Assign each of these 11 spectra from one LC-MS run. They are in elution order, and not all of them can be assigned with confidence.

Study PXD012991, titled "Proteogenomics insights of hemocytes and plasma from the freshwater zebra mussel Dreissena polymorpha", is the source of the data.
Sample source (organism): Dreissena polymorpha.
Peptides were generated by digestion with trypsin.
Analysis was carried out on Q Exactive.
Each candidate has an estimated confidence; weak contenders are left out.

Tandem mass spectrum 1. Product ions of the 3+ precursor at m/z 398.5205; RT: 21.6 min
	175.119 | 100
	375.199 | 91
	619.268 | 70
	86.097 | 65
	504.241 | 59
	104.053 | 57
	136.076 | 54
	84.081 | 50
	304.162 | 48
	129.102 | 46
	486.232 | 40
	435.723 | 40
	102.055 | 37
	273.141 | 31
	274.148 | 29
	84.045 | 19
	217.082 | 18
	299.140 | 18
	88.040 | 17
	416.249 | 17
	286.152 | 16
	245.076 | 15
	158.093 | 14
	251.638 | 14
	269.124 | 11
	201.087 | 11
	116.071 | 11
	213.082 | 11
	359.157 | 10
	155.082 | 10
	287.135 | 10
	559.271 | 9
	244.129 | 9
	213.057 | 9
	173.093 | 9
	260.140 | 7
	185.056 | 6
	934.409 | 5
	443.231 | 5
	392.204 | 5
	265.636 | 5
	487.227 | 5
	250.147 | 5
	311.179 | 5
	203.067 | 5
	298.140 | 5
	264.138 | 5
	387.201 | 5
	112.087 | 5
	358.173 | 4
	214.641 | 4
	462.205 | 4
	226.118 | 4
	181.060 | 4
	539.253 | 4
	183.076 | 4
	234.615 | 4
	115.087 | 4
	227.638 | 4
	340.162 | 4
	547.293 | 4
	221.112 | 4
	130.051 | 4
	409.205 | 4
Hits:
1. MKDSLDEAER	very strong
Molecular formula: C47H80N14O20S
Bond coverage: 7 of 9
From protein: Calreticulin (DPMN_030533, A0A9D4RI67)
Protein positions: 358-367
Species: Dreissena polymorpha
Assignments: 175.119 [y1] | 375.199 [y3] | 619.268 [y5] | 86.097 [imm(L/I)] | 504.241 [y4] | 104.053 [imm(M)] | 84.081 [imm(K-NH3)] | 304.162 [y2] | 486.232 [y4-H2O] | 102.055 [imm(E)] | 84.045 [imm(E-H2O)] | 217.082 [internal DE-CO] | 88.040 [imm(D)] | 286.152 [y2-H2O] | 245.076 [internal DE] | 158.093 [y1-NH3] | 201.087 [internal EA] | 287.135 [y2-NH3] | 244.129 [internal KD] | 173.093 [internal EA-CO] | 260.140 [b2] | 185.056 [internal DS-H2O] | 934.409 [y8] | 203.067 [internal DS] | 112.087 [imm(R-NH3)] | 358.173 [y3-NH3] | 462.205 [b4] | 183.076 [internal EA-H2O]

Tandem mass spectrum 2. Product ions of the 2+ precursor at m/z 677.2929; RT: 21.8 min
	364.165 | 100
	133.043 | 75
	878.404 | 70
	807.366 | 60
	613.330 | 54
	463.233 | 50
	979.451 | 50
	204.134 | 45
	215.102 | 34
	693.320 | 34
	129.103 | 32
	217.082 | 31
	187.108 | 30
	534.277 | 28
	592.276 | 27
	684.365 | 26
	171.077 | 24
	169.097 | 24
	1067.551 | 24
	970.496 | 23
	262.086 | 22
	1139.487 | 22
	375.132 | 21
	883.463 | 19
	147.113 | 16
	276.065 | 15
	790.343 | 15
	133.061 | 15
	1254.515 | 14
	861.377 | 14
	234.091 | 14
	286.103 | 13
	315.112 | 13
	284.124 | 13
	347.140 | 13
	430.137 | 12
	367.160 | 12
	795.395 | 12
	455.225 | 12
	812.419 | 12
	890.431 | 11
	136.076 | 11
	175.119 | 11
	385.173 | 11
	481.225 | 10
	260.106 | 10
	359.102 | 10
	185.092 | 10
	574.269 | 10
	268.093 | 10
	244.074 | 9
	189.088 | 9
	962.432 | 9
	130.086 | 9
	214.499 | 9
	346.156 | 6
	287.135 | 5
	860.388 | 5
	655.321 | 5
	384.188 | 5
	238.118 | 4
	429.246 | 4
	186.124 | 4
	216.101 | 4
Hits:
1. VDC[+57.0215]TANTEVC[+57.0215]GK	very strong
Molecular formula: C52H88N16O22S2
Bond coverage: 11 of 11
From protein: Protein disulfide-isomerase (DPMN_114495, A0A9D4QRL5)
Protein positions: 75-86
Species: Dreissena polymorpha
Assignments: 364.165 [y3] | 133.043 [imm(C(cam))] | 878.404 [y8] | 807.366 [y7] | 463.233 [y4] | 979.451 [y9] | 204.134 [y2] | 215.102 [b2] | 693.320 [y6] | 129.103 [y1-H2O] | 187.108 [a2] | 592.276 [y5] | 262.086 [internal C[+57.0215]T] | 1139.487 [y10] | 375.132 [b3] | 147.113 [y1] | 276.065 [internal DC[+57.0215]] | 790.343 [y7-NH3] | 1254.515 [y11] | 861.377 [y8-NH3] | 234.091 [internal C[+57.0215]T-CO] | 347.140 [a3] | 481.225 [y9-H2O++] | 260.106 [internal VC[+57.0215]] | 574.269 [y5-H2O] | 244.074 [internal C[+57.0215]T-H2O] | 962.432 [y9-NH3] | 130.086 [y1-NH3] | 346.156 [y3-H2O] | 287.135 [internal TAN] | 860.388 [y8-H2O] | 186.124 [y2-H2O]
Apparently also in the isolation window: TDAPSAQAPSGPQK (2+, m/z 677.84): 217.082 [b2] | 385.173 [b4] | 429.246 [y4] | 613.330 [y6] | 684.365 [y7] | 883.463 [y9] | 970.496 [y10] | 1067.551 [y11]

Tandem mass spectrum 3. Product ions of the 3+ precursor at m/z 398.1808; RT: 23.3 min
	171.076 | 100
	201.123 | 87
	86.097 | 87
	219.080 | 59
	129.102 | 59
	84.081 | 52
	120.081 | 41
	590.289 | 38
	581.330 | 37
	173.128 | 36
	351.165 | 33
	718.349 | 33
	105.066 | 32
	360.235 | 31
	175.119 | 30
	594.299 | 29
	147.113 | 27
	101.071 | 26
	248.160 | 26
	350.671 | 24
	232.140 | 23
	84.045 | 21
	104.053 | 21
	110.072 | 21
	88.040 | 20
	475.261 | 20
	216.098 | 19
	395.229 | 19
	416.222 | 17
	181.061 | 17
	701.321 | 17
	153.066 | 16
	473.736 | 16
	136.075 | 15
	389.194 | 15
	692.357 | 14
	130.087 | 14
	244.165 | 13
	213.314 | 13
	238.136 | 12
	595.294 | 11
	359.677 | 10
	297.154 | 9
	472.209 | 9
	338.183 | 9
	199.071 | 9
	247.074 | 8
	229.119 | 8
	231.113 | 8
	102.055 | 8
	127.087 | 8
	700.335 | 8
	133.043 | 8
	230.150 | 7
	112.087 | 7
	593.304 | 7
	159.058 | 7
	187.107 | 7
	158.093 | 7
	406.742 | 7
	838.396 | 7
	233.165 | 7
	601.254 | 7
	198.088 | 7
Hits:
1. DMDLQDDKGR	very strong
Molecular formula: C46H77N15O20S
Bond coverage: 8 of 9
From protein: Heat shock 70 kDa protein (DPMN_116257, A0A9D4KMT0)
Protein positions: 115-124
Species: Dreissena polymorpha
Assignments: 86.097 [imm(L/I)] | 219.080 [a2] | 84.081 [imm(K-NH3)] | 590.289 [y5] | 351.165 [y6-NH3++] | 718.349 [y6] | 360.235 [y3] | 175.119 [y1] | 101.071 [imm(Q)] | 350.671 [y6-H2O++] | 232.140 [y2] | 84.045 [imm(Q-NH3)] | 104.053 [imm(M)] | 88.040 [a1] | 475.261 [y4] | 416.222 [y7++] | 701.321 [y6-NH3] | 473.736 [y8++] | 238.136 [y4++] | 359.677 [y6++] | 247.074 [b2] | 700.335 [y6-H2O] | 112.087 [imm(R-NH3)] | 158.093 [y1-NH3]

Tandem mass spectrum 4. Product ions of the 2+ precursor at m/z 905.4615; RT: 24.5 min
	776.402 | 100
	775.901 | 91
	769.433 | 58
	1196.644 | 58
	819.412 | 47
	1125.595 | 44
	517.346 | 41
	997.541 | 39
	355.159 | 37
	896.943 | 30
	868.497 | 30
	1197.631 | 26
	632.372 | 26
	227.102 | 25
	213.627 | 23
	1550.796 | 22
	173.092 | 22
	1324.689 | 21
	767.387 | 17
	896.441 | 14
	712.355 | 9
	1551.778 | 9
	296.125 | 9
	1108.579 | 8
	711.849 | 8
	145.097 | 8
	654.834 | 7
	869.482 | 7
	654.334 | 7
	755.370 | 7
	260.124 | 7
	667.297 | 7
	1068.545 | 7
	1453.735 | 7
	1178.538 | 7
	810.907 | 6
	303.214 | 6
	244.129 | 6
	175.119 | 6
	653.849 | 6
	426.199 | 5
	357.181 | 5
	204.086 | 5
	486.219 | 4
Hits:
1. TASPEQAQEVHDTLRK	very strong
Molecular formula: C75H124N24O28
Bond coverage: 12 of 15
From protein: Triosephosphate isomerase (DPMN_130330, A0A9D4H4Y6)
Protein positions: 178-193
Species: Dreissena polymorpha
Assignments: 776.402 [y13++ M+1] | 775.901 [y13++] | 769.433 [y6] | 1196.644 [y10] | 819.412 [y14++] | 1125.595 [y9] | 517.346 [y4] | 997.541 [y8] | 355.159 [internal PEQ] | 896.943 [parent-NH3++] | 868.497 [y7] | 632.372 [y5] | 227.102 [internal PE] | 1550.796 [y13] | 173.092 [b2] | 1324.689 [y11] | 767.387 [y13-NH3++] | 896.441 [parent-H2O++] | 1108.579 [y9-NH3] | 145.097 [a2] | 654.834 [y11-NH3++ M+1] | 654.334 [y11-NH3++] | 260.124 [b3] | 667.297 [b7-H2O] | 1453.735 [y12] | 1178.538 [b11] | 810.907 [y14-NH3++] | 303.214 [y2] | 653.849 [y11-H2O++] | 426.199 [internal PEQA] | 357.181 [b4] | 486.219 [b5]

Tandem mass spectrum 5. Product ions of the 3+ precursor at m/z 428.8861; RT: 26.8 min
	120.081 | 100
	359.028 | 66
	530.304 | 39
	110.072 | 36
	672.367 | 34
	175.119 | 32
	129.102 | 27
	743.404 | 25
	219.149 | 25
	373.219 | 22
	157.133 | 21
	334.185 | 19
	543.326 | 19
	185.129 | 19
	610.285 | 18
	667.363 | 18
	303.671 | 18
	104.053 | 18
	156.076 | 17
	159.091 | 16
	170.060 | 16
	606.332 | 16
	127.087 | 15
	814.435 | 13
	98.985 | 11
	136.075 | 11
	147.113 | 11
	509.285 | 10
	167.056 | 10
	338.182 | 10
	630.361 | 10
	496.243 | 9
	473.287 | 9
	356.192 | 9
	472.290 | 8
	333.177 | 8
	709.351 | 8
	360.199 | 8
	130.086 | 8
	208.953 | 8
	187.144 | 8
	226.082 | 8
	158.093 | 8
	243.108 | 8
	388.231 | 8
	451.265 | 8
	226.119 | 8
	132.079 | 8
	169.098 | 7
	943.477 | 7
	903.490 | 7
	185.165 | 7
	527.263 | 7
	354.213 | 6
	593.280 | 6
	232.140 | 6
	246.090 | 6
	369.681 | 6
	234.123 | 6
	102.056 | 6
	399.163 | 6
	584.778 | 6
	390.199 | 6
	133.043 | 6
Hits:
1. VNQEFHGIQGR	very strong
Molecular formula: C55H85N19O17
Bond coverage: 8 of 10
From protein: Alpha-galactosidase (DPMN_113170, A0A9D4KHH6)
Protein positions: 304-314
Species: Dreissena polymorpha
Assignments: 120.081 [imm(F)] | 530.304 [y5] | 110.072 [imm(H)] | 175.119 [y1] | 334.185 [y6++] | 667.363 [y6] | 814.435 [y7] | 473.287 [y4] | 356.192 [internal GIQG] | 360.199 [y3] | 158.093 [y1-NH3] | 943.477 [y8] | 527.263 [b9++] | 232.140 [y2] | 102.056 [imm(E)] | 584.778 [y10-NH3++]

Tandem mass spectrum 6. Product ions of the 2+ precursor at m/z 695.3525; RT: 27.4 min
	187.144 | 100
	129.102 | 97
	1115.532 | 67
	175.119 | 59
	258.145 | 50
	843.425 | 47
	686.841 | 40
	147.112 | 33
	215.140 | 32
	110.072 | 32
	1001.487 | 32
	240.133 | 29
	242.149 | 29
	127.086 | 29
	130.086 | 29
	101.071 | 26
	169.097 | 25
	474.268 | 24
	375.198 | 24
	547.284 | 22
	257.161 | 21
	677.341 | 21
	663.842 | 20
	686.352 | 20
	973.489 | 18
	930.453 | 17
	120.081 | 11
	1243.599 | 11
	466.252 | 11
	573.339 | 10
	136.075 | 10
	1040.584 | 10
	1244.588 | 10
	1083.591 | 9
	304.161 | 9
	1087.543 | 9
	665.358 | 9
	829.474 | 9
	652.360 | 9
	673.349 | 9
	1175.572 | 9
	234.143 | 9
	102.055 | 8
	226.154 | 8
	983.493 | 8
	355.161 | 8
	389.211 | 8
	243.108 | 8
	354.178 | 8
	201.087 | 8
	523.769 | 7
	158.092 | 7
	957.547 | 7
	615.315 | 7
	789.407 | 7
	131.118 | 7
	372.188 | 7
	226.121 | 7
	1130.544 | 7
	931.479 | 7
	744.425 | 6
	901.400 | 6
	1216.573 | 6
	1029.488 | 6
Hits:
1. TLEDRIDSANQK	very strong
Molecular formula: C56H96N18O23
Bond coverage: 9 of 11
From protein: Uncharacterized protein (DPMN_094886, A0A9D4L5H9)
Protein positions: 450-461
Species: Dreissena polymorpha
Assignments: 187.144 [a2] | 129.102 [y1-H2O] | 1115.532 [b10] | 258.145 [y2-NH3] | 843.425 [b7] | 686.841 [parent-NH3++] | 147.112 [y1] | 215.140 [b2] | 1001.487 [b9] | 130.086 [y1-NH3] | 101.071 [imm(Q)] | 547.284 [y5] | 257.161 [y2-H2O] | 686.352 [parent-H2O++] | 930.453 [b8] | 1243.599 [b11] | 466.252 [y8++] | 1087.543 [a10] | 1175.572 [y10] | 102.055 [imm(E)] | 983.493 [b9-H2O] | 389.211 [y3] | 243.108 [internal NQ] | 523.769 [y9++] | 615.315 [b5] | 372.188 [y3-NH3] | 931.479 [y8] | 1029.488 [y9-NH3]

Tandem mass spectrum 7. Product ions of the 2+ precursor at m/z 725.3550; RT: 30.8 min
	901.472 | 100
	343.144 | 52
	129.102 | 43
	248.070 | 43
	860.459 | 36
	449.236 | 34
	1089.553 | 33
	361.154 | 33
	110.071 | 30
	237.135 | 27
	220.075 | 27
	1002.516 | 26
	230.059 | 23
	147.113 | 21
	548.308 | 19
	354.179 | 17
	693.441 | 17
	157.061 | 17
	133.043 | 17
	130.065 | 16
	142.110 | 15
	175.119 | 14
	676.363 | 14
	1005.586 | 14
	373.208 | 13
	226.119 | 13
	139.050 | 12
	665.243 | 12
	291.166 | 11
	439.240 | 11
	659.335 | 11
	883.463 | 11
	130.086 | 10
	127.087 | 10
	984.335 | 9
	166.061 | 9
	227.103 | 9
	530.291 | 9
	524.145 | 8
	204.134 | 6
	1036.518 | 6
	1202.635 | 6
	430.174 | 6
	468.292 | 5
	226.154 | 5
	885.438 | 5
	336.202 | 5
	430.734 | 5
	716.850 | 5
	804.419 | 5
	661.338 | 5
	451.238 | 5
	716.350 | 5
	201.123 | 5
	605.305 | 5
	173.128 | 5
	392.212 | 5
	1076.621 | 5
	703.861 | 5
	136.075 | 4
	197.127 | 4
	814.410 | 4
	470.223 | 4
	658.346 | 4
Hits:
1. C[+57.0215]SLSTPQQVGTSGK	very strong
Molecular formula: C58H100N18O23S
Bond coverage: 12 of 13
From protein: Sulfotransferase domain-containing protein (DPMN_154542, A0A9D4J975)
Protein positions: 231-244
Species: Dreissena polymorpha
Assignments: 901.472 [y9] | 343.144 [b3-H2O] | 129.102 [y1-H2O] | 248.070 [b2] | 449.236 [y5] | 1089.553 [y11] | 361.154 [b3] | 220.075 [a2] | 1002.516 [y10] | 230.059 [b2-H2O] | 147.113 [y1] | 548.308 [y6] | 354.179 [internal PQQ] | 133.043 [a1] | 676.363 [y7] | 226.119 [internal PQ] | 291.166 [y3] | 659.335 [y7-NH3] | 883.463 [y9-H2O] | 130.086 [y1-NH3] | 530.291 [y6-H2O] | 204.134 [y2] | 1202.635 [y12] | 430.174 [b4-H2O] | 716.850 [parent-H2O++ M+1] | 804.419 [y8] | 451.238 [y9++] | 716.350 [parent-H2O++] | 201.123 [internal SL] | 173.128 [internal SL-CO] | 392.212 [y4] | 658.346 [y7-H2O]

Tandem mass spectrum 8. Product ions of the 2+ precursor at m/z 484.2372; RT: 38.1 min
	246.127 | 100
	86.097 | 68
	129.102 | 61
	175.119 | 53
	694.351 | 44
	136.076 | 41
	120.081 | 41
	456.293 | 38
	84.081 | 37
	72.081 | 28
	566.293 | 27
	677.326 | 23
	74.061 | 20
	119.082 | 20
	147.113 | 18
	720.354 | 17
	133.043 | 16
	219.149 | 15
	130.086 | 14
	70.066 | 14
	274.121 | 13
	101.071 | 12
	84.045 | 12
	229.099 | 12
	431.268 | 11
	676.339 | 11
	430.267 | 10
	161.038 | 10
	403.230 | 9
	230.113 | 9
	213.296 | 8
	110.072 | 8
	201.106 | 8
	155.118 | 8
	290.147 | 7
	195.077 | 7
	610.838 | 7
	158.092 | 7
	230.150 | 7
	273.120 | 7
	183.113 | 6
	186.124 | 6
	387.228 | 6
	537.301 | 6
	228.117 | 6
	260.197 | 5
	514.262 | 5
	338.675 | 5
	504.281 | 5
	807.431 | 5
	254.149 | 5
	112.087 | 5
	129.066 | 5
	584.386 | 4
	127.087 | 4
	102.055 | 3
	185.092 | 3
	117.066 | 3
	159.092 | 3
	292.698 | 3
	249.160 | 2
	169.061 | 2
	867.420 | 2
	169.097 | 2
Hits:
1. C[+57.0215]IQYLDR	very strong
Molecular formula: C41H66N12O13S
Bond coverage: 6 of 6
From protein: vesicle-fusing ATPase (DPMN_176516, A0A9D4E720)
Protein positions: 60-66
Species: Dreissena polymorpha
Assignments: 246.127 [a2] | 86.097 [imm(L/I)] | 175.119 [y1] | 694.351 [y5] | 136.076 [imm(Y)] | 566.293 [y4] | 677.326 [y5-NH3] | 133.043 [a1] | 274.121 [b2] | 101.071 [imm(Q)] | 84.045 [imm(Q-NH3)] | 676.339 [y5-H2O] | 403.230 [y3] | 290.147 [y2] | 158.092 [y1-NH3] | 273.120 [y2-NH3] | 338.675 [y5-H2O++] | 807.431 [y6] | 112.087 [imm(R-NH3)]

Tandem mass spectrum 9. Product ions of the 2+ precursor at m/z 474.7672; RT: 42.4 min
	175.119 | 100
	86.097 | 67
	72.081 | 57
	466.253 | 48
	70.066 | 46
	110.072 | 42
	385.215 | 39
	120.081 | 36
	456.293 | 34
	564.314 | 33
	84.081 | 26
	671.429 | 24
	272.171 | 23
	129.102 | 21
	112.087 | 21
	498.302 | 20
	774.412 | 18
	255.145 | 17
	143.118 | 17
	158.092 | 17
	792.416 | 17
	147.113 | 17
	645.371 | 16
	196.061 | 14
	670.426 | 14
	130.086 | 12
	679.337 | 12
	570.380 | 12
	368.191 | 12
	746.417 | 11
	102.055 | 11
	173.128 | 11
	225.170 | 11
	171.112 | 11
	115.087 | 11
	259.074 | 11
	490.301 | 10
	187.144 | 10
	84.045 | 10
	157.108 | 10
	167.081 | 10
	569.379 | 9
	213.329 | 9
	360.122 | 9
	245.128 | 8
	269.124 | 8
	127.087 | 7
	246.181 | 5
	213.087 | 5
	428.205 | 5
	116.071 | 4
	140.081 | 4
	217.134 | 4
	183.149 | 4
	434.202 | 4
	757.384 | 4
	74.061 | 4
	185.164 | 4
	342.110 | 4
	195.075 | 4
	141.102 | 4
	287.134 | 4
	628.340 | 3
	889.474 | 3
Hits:
1. RIDIFER	very strong
Molecular formula: C42H69N13O12
Bond coverage: 6 of 6
From protein: 26S proteasome non-ATPase regulatory subunit 1/RPN2 N-terminal domain-containing protein (DPMN_138149, A0A9D4G390)
Protein positions: 160-166
Species: Dreissena polymorpha
Assignments: 175.119 [y1] | 86.097 [imm(L/I)] | 466.253 [parent-NH3++] | 385.215 [b3] | 120.081 [imm(F)] | 564.314 [y4] | 112.087 [imm(R-NH3)] | 498.302 [b4] | 774.412 [b6] | 158.092 [y1-NH3] | 792.416 [y6] | 645.371 [b5] | 679.337 [y5] | 368.191 [b3-NH3] | 746.417 [a6] | 102.055 [imm(E)] | 84.045 [imm(E-H2O)] | 157.108 [y1-H2O] | 434.202 [y3-NH3] | 757.384 [b6-NH3] | 287.134 [y2-NH3] | 628.340 [b5-NH3]

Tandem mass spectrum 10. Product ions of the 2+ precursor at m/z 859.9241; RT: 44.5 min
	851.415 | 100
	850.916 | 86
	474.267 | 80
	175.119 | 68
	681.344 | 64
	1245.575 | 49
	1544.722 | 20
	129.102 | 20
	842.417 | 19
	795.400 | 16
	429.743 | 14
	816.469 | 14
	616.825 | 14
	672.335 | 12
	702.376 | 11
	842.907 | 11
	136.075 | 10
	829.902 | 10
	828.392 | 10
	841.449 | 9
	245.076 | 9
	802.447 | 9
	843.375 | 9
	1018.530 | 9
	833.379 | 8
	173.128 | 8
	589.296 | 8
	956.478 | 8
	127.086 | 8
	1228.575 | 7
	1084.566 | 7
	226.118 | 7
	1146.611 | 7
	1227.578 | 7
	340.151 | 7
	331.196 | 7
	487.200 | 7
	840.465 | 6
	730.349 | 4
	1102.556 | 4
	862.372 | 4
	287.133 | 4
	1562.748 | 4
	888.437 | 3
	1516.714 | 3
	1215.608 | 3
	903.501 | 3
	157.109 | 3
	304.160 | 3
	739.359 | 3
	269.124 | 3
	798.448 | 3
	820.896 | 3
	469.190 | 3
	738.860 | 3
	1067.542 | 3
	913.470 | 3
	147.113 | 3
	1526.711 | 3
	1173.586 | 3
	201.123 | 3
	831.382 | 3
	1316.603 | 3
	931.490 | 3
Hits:
1. ELDEMKDRLDAVER	very strong
Molecular formula: C70H119N21O27S
Bond coverage: 11 of 13
From protein: Myosin motor domain-containing protein (DPMN_026642, A0A9D4RDQ0)
Protein positions: 1384-1397
Species: Dreissena polymorpha
Assignments: 851.415 [parent-NH3++] | 850.916 [parent-H2O++] | 474.267 [y4] | 175.119 [y1] | 681.344 [y11++] | 1245.575 [b10] | 1544.722 [b13] | 795.400 [y13++] | 429.743 [y7++] | 616.825 [y10++] | 672.335 [y11-H2O++] | 702.376 [y6] | 841.449 [y7-NH3] | 245.076 [internal DE] | 589.296 [y5] | 956.478 [y8-NH3] | 1084.566 [y9-NH3] | 340.151 [b3-H2O] | 487.200 [b4] | 840.465 [y7-H2O] | 730.349 [y12-NH3++] | 287.133 [y2-NH3] | 1215.608 [y10-NH3] | 157.109 [y1-H2O] | 304.160 [y2] | 739.359 [y12++ M+1] | 469.190 [b4-H2O] | 738.860 [y12++] | 1526.711 [b13-H2O] | 1316.603 [b11]

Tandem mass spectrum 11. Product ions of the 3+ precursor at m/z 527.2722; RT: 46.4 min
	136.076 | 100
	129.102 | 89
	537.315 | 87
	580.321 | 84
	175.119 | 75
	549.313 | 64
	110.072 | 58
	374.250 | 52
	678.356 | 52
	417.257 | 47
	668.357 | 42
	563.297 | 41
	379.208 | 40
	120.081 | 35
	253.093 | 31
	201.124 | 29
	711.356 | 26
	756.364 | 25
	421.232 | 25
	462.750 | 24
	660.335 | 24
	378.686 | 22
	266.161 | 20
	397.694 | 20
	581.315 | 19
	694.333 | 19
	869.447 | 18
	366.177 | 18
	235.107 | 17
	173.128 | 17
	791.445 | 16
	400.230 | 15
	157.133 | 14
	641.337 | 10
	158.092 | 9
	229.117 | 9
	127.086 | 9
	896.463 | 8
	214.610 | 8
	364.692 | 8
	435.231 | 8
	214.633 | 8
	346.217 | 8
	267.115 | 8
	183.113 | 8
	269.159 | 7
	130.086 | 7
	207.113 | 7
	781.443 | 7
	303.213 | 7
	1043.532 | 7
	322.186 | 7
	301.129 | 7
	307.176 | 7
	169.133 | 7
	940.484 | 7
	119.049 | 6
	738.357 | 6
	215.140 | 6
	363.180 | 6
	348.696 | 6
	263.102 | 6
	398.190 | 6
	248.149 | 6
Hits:
1. FIRM[+15.9949]FIRM[+15.9949]FMR	weak
2. FIRM[+15.9949]FIRMFM[+15.9949]R	weak
The peaks do not settle the modification site.
From protein: Uncharacterized protein (DPMN_024452, A0A9D4LNX6)
Protein positions: 74-84
Species: Dreissena polymorpha
Assignments under the best match: 175.119 [y1] | 417.257 [b3] | 120.081 [imm(F)] | 711.356 [b5] | 756.364 [y5] | 660.335 [y9++] | 378.686 [y5++] | 694.333 [b5-NH3] | 869.447 [y6] | 400.230 [b3-NH3] | 158.092 [y1-NH3] | 435.231 [y6++]